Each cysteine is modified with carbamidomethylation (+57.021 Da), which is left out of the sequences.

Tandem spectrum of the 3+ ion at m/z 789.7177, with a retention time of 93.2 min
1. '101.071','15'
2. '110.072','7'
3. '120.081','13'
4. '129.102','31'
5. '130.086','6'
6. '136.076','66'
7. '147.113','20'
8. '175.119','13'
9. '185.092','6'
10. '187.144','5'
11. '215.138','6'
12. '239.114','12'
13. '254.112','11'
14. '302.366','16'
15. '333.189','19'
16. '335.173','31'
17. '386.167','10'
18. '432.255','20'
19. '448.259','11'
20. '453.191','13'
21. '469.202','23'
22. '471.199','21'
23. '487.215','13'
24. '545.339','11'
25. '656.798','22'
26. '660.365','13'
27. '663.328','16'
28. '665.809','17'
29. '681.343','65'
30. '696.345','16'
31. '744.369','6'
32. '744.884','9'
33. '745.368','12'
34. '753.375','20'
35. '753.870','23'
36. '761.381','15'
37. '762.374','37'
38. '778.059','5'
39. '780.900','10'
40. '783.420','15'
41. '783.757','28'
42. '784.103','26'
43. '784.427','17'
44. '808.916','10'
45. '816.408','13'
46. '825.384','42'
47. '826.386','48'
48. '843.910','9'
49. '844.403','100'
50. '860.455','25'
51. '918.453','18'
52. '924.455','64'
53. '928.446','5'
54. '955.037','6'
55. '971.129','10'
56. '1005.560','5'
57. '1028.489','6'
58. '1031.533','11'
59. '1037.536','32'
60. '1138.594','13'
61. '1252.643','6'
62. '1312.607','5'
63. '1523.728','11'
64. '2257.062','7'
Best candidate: HTMTPIYPSSNTLVEM[+15.9949]TLGMK, probability 99%
Modified residues: oxidation on M16 | Molecular formula: C102H167N25O33S3 | Theoretical neutral mass: 2366.1320 Da | Error: -0.3 ppm | Explained intensity: 71% | Bond coverage: 14 of 20 | Source protein: Serine/threonine-protein kinase TBK1 (TBK1, Q9UHD2) | Position in protein: 671-691 | Protein's organism: Homo sapiens | Observed mass: 2366.131 Da | Residues the ladder does not order: H1-T2, M3-T4, P5-I6, P8-S9, M16-T17, G19-M20
Labelled peaks: [(147.113, "y1 +K"), (335.173, "y3 +GM"), (448.259, "y4 +L"), (696.345, "y6 +M[+15.9949]T"), (825.384, "y7 +E"), (924.455, "y8 +V"), (1037.536, "y9 +L"), (1138.594, "y10 +T"), (1252.643, "y11 +N"), (1523.728, "y14 +PSS"), (762.374, "y14++"), (843.910, "y15++ +Y"), (239.114, "b2 +HT"), (471.199, "b4 +MT"), (681.343, "b6 +PI"), (844.403, "b7 +Y"), (1028.489, "b9 +PS"), (665.809, "b12++ +SNT"), (129.102, "y1-H2O"), (130.086, "y1-NH3"), (761.381, "y7-CH4SO"), (860.455, "y8-CH4SO"), (753.375, "y14-H2O++"), (753.870, "y14-NH3++"), (453.191, "b4-H2O"), (663.328, "b6-H2O"), (826.386, "b7-H2O"), (1312.607, "b12-H2O"), (656.798, "b12-H2O++"), (816.408, "a7"), (185.092, "int. PS"), (187.144, "int. TL-CO"), (215.138, "int. TL"), (386.167, "int. PSSN"), (487.215, "int. PSSNT"), (110.072, "immonium H"), (136.076, "immonium Y")]

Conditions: The sample under study is from Homo sapiens. Conditions of this sample: material: cultured breast cancer cells. Enzyme: trypsin. Precursors were fragmented using HCD.